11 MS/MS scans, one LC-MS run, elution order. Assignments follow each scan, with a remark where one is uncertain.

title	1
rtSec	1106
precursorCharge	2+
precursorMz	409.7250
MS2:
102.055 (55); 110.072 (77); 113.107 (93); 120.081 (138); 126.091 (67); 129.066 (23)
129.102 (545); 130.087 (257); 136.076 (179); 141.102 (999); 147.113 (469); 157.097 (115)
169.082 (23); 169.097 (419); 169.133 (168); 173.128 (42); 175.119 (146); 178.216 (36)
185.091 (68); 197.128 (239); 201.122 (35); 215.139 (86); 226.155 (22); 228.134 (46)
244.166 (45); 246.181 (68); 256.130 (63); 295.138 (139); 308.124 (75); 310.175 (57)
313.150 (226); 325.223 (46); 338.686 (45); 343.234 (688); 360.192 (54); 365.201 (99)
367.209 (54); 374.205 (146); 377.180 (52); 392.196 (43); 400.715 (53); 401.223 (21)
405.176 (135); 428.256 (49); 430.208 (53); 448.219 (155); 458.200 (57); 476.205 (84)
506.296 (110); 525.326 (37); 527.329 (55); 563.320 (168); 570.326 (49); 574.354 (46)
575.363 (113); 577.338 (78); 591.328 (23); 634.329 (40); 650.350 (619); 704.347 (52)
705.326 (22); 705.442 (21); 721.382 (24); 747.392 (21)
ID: (+26)-AASGYPVK (90%)
Calculated monoisotopic mass: 817.4334 Da
Peak annotations: 129.10: y1-H2O | 130.09: y1-NH3 | 136.08: Y immonium | 141.10: a2 | 147.11: y1 | 169.10: b2 | 169.13: PV-CO internal | 197.13: PV internal | 228.13: a3 | 246.18: y2 | 256.13: b3 | 295.14: b4-H2O | 308.12: SGY internal | 313.15: b4 | 325.22: y3-H2O | 343.23: y3 | 360.19: YPV internal | 400.72: precursor-H2O^2 | 405.18: SGYP internal | 458.20: b5-H2O | 506.30: y4 | 563.32: y5 | 650.35: y6 | 721.38: y7

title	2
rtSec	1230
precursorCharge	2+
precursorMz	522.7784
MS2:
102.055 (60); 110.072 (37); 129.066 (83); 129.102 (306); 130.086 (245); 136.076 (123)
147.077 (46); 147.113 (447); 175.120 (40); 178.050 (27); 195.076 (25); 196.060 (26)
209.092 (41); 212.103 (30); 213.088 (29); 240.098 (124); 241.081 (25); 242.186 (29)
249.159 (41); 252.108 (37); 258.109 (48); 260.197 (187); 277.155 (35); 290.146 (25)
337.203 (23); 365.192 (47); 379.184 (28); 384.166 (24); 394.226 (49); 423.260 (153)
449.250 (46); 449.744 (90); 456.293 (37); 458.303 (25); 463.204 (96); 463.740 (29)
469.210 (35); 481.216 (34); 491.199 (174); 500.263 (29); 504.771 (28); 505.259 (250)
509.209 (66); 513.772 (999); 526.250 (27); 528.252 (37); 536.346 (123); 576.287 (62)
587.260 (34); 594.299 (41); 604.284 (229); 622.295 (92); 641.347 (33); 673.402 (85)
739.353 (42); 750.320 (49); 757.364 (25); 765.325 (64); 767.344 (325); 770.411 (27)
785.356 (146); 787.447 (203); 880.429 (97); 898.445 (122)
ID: EQNHLYLK (99%)
Calculated monoisotopic mass: 1043.5400 Da
Peak annotations: 102.06: a1 | 110.07: H immonium | 129.10: y1-H2O | 130.09: y1-NH3 | 136.08: Y immonium | 147.11: y1 | 240.10: b2-H2O | 241.08: b2-NH3 | 242.19: y2-H2O | 249.16: LY-CO internal | 252.11: NH internal | 258.11: b2 | 260.20: y2 | 277.16: LY internal | 337.20: y5^2 | 365.19: NHL internal | 394.23: y6^2 | 423.26: y3 | 449.74: y7-NH3^2 | 481.22: a4 | 491.20: b4-H2O | 509.21: b4 | 513.77: precursor-H2O^2 | 536.35: y4 | 594.30: a5 | 604.28: b5-H2O | 622.30: b5 | 673.40: y5 | 757.36: a6 | 767.34: b6-H2O | 770.41: y6-NH3 | 785.36: b6 | 787.45: y6 | 880.43: b7-H2O | 898.45: b7

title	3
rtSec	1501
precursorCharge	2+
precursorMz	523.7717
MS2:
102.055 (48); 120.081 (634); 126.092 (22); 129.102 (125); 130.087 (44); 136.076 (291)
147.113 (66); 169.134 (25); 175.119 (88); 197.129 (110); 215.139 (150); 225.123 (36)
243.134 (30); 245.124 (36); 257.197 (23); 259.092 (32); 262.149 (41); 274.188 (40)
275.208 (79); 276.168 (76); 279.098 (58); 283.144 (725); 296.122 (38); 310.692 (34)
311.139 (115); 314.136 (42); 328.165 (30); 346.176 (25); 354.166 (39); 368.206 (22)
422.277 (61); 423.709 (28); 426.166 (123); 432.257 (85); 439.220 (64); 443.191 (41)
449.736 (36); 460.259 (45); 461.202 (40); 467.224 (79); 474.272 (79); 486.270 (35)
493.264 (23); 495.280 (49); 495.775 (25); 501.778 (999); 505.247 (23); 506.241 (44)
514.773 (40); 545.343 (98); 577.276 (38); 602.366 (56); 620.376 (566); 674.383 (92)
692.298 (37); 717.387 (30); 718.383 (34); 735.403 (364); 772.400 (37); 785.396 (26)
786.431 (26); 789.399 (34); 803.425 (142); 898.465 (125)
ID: FYDPTFKK selected as M+1 (99%)
Calculated monoisotopic mass: 1044.5280 Da
Peak annotations: 120.08: F immonium | 129.10: y1-H2O | 130.09: y1-NH3 | 136.08: Y immonium | 147.11: y1 | 257.20: y2-H2O | 275.21: y2 | 276.17: FK internal | 279.10: YD internal | 283.14: a2 | 296.12: DPT-H2O internal | 310.69: y5^2 | 311.14: b2 | 314.14: DPT internal | 328.17: PTF-H2O internal | 346.18: PTF internal | 368.21: y6^2 | 422.28: y3 | 426.17: b3 | 449.74: y7^2 | 461.20: DPTF internal | 474.27: PTFK internal | 602.37: y5-H2O | 620.38: y5 | 717.39: y6-H2O | 718.38: y6-NH3 | 735.40: y6 | 898.47: y7

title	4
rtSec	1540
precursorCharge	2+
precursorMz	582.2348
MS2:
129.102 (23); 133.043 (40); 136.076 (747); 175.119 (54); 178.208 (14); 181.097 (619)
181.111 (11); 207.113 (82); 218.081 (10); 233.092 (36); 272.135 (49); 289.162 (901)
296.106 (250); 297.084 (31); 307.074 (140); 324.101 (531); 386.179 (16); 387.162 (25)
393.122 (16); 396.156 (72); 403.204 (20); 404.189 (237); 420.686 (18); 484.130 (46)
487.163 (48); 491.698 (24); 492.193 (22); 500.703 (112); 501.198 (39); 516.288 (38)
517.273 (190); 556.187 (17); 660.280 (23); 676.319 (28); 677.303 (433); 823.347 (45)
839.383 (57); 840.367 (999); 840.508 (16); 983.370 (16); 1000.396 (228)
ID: YC(cam)YC(cam)LN(deam)NR (99%)
Calculated monoisotopic mass: 1162.4536 Da
Peak annotations: 133.04: C(cam) immonium | 136.08: Y immonium | 175.12: y1 | 272.14: y2-NH3 | 289.16: y2 | 296.11: a2 | 324.10: b2 | 386.18: y3-H2O | 387.16: y3-NH3 | 404.19: y3 | 420.69: y6^2 | 484.13: C(cam)YC(cam) internal | 487.16: b3 | 492.19: y7-NH3^2 | 500.70: y7^2 | 517.27: y4 | 660.28: y5-NH3 | 677.30: y5 | 823.35: y6-NH3 | 840.37: y6 | 983.37: y7-NH3 | 1000.40: y7

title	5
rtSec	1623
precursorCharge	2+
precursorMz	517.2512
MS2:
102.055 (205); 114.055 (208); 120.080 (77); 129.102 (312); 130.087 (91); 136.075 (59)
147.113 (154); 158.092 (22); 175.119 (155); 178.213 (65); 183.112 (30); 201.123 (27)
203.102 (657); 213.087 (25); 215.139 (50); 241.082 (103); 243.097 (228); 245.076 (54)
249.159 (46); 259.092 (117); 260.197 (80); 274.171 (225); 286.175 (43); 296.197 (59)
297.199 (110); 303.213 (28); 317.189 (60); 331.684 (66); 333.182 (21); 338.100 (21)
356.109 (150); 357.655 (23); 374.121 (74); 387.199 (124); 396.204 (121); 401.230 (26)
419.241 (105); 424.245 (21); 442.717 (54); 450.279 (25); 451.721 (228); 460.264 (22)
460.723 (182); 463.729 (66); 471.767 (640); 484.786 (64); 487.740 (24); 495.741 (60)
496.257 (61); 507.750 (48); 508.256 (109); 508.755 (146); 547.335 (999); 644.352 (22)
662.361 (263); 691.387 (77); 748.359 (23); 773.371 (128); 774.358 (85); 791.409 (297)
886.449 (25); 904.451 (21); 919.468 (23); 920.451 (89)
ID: (ac)-AEEDPFRK (90%)
Calculated monoisotopic mass: 1032.4876 Da
Peak annotations: 102.06: E immonium | 114.06: b1 | 120.08: F immonium | 129.10: y1-H2O | 130.09: y1-NH3 | 147.11: y1 | 213.09: DP internal | 241.08: EE-H2O internal | 243.10: b2 | 245.08: ED internal | 259.09: EE internal | 274.17: y4^2 | 303.21: y2 | 331.68: y5^2 | 356.11: EED-H2O internal | 374.12: EED internal | 387.20: y6-H2O^2 | 396.20: y6^2 | 401.23: PFR internal | 450.28: y3 | 451.72: y7-H2O^2 | 460.72: y7^2 | 547.34: y4 | 644.35: y5-H2O | 662.36: y5 | 791.41: y6 | 920.45: y7

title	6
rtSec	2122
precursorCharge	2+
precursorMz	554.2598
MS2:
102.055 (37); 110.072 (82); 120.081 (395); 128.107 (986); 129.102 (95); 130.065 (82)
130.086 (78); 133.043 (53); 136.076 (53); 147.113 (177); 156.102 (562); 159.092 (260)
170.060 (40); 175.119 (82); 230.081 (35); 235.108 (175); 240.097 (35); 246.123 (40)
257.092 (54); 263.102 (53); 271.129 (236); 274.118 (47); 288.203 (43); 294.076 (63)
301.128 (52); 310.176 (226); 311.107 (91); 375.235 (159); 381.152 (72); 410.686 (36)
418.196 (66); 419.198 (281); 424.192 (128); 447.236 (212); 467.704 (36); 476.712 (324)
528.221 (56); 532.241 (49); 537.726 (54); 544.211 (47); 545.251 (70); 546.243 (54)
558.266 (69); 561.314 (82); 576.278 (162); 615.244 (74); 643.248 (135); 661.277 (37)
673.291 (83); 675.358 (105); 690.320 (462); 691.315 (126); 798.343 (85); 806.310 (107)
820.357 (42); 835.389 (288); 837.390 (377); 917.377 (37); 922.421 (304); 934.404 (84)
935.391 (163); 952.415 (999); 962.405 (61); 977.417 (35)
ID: (ac)-LDFNEHYK (90%)
Calculated monoisotopic mass: 1106.5033 Da
Peak annotations: 102.06: E immonium | 110.07: H immonium | 120.08: F immonium | 128.11: a1 | 129.10: y1-H2O | 130.09: y1-NH3 | 136.08: Y immonium | 147.11: y1 | 156.10: b1 | 235.11: DF-CO internal | 263.10: DF internal | 271.13: b2 | 301.13: HY internal | 310.18: y2 | 381.15: NEH internal | 410.69: y6-NH3^2 | 418.20: b3 | 419.20: y6^2 | 447.24: y3 | 467.70: y7-H2O^2 | 476.71: y7^2 | 528.22: FNEH internal | 532.24: b4 | 544.21: NEHY internal | 545.25: precursor-H2O^2 | 558.27: y4-H2O | 576.28: y4 | 661.28: b5 | 673.29: y5-NH3 | 690.32: y5 | 798.34: b6 | 820.36: y6-NH3 | 837.39: y6 | 934.40: y7-H2O | 935.39: y7-NH3 | 952.42: y7

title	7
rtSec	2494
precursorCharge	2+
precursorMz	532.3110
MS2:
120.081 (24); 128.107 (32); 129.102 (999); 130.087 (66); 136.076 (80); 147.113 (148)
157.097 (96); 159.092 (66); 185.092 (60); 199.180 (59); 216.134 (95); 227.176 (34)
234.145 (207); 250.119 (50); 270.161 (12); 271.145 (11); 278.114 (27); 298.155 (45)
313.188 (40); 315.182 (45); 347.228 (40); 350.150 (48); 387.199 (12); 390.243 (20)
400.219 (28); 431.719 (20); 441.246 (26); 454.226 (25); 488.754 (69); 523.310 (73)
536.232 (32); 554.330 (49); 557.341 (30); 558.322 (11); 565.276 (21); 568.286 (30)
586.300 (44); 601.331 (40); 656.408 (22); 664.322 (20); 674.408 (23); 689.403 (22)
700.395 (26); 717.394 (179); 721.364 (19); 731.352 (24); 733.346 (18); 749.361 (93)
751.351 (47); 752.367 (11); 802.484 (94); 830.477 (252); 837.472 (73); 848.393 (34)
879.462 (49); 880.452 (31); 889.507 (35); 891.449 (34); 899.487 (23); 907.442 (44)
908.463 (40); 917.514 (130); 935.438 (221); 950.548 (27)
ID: (ac)-LERLYLSK (80%)
Peak annotations: 128.11: a1 | 129.10: y1-H2O | 130.09: y1-NH3 | 136.08: Y immonium | 147.11: y1 | 216.13: y2-H2O | 234.15: y2 | 347.23: y3 | 390.24: y6^2 | 441.25: b3 | 523.31: precursor-H2O^2 | 554.33: b4 | 689.40: a5 | 717.39: b5 | 802.48: a6 | 830.48: b6 | 917.51: b7

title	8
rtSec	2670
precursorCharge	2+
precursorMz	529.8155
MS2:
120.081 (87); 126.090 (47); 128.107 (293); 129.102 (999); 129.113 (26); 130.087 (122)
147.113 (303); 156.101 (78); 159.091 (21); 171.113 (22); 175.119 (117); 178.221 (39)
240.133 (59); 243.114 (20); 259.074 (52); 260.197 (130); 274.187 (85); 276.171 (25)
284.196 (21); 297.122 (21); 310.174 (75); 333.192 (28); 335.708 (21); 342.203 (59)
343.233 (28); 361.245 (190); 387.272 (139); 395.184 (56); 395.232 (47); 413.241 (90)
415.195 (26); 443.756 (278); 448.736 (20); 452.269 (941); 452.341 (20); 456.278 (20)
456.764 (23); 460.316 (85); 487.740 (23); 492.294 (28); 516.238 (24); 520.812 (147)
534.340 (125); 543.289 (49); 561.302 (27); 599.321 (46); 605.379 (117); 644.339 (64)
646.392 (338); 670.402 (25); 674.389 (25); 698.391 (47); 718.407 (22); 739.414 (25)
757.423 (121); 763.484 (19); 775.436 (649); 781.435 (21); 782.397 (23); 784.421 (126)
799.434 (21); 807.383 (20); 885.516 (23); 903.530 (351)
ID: (ac)-IKEWVTLK (90%)
Calculated monoisotopic mass: 1057.6172 Da
Peak annotations: 128.11: a1 | 129.10: y1-H2O | 130.09: y1-NH3 | 147.11: y1 | 156.10: b1 | 159.09: W immonium | 260.20: y2 | 284.20: b2 | 343.23: y3-H2O | 361.25: y3 | 395.23: b3-H2O | 413.24: b3 | 415.20: EWV internal | 443.76: y7-NH3^2 | 452.27: y7^2 | 456.76: b7^2 | 460.32: y4 | 520.81: precursor-H2O^2 | 543.29: KEWV internal | 599.32: b4 | 646.39: y5 | 698.39: b5 | 757.42: y6-H2O | 775.44: y6 | 799.43: b6 | 885.52: y7-H2O | 903.53: y7

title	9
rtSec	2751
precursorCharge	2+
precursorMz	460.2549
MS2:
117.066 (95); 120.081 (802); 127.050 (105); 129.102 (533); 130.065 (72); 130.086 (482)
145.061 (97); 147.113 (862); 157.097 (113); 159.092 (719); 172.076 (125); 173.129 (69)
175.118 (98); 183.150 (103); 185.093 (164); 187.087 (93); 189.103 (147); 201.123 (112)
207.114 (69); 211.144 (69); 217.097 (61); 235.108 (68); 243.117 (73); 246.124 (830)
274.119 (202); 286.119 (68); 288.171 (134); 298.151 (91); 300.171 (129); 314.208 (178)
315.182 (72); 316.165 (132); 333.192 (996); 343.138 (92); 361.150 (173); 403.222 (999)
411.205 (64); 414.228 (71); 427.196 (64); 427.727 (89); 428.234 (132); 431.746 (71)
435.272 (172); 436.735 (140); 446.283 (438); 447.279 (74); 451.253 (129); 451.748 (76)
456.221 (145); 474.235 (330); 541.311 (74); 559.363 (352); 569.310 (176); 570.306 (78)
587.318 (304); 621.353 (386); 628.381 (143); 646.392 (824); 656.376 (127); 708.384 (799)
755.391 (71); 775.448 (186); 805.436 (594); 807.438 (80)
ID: GSFS(-h2o)LLWK (80%)
Peak annotations: 117.07: a2 | 120.08: F immonium | 127.05: b2-H2O | 129.10: y1-H2O | 130.09: y1-NH3 | 145.06: b2 | 147.11: y1 | 159.09: W immonium | 189.10: FS(-h2o)-CO internal | 207.11: SF-CO internal | 217.10: FS(-h2o) internal | 235.11: SF internal | 274.12: b3-H2O | 300.17: LW internal | 315.18: y2-H2O | 316.17: y2-NH3 | 333.19: y2 | 343.14: b4-H2O | 361.15: b4 | 431.75: y7^2 | 446.28: y3 | 451.25: precursor-H2O^2 | 451.75: precursor-NH3^2 | 456.22: b5-H2O | 474.24: b5 | 559.36: y4 | 569.31: b6-H2O | 587.32: b6 | 628.38: y5 | 755.39: b7-H2O | 775.45: y6

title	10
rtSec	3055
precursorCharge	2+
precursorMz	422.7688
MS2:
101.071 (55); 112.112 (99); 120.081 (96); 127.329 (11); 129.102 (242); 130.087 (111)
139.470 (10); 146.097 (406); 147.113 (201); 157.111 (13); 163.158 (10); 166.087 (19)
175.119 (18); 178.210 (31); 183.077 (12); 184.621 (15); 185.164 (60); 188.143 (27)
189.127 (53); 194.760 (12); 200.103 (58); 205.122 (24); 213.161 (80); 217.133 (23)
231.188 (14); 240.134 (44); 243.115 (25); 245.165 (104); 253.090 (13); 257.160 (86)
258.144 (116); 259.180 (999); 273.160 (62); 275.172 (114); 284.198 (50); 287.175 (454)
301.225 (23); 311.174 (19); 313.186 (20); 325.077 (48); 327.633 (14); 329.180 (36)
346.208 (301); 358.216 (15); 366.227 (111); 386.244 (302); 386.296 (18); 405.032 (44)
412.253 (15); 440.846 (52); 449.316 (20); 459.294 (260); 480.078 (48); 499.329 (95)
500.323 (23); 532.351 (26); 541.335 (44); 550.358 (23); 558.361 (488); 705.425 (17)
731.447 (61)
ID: (+26)-LFVIAQK (70%)
Peak annotations: 101.07: Q immonium | 112.11: a1 | 120.08: F immonium | 129.10: y1-H2O | 130.09: y1-NH3 | 147.11: y1 | 185.16: VI-CO internal | 200.10: AQ internal | 213.16: VI internal | 257.16: y2-H2O | 258.14: y2-NH3 | 259.18: a2 | 275.17: y2 | 284.20: VIA internal | 287.18: b2 | 313.19: IAQ internal | 329.18: y3-NH3 | 346.21: y3 | 386.24: b3 | 412.25: VIAQ internal | 459.29: y4 | 499.33: b4 | 541.34: y5-NH3 | 558.36: y5 | 705.43: y6

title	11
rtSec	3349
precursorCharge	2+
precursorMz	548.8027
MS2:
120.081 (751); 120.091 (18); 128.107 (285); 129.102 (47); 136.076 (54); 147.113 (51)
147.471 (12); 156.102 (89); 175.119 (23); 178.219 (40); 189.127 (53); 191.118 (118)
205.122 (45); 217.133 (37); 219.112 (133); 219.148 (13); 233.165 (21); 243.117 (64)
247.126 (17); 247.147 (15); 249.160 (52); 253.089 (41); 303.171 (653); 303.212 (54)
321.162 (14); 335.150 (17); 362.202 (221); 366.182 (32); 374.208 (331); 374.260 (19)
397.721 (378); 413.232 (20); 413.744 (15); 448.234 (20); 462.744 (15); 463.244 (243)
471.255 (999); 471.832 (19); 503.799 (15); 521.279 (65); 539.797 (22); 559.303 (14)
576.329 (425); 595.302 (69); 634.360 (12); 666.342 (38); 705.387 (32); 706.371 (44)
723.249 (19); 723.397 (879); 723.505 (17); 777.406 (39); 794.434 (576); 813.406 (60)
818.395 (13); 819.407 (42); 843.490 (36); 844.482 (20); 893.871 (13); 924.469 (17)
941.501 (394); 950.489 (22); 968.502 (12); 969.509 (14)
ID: (ac)-IFAFIC(cam)RK (85%)
Calculated monoisotopic mass: 1095.5899 Da
Peak annotations: 120.08: F immonium | 128.11: a1 | 129.10: y1-H2O | 147.11: y1 | 156.10: b1 | 191.12: FA-CO internal | 219.11: FA internal | 303.17: b2 | 303.21: y2 | 362.20: y5^2 | 366.18: FAF internal | 374.21: b3 | 397.72: y6^2 | 462.74: y7-NH3^2 | 463.24: y3 | 471.26: y7^2 | 521.28: b4 | 539.80: precursor-H2O^2 | 559.30: y4-NH3 | 576.33: y4 | 634.36: b5 | 706.37: y5-NH3 | 723.40: y5 | 777.41: y6-NH3 | 794.43: y6 | 924.47: y7-NH3 | 941.50: y7 | 950.49: b7

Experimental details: Sample details: run type: standard; material: synthetic tryptic peptide pool. Instrument: Orbitrap Fusion ETD (fragmentation by HCD). Material: synthetic peptides.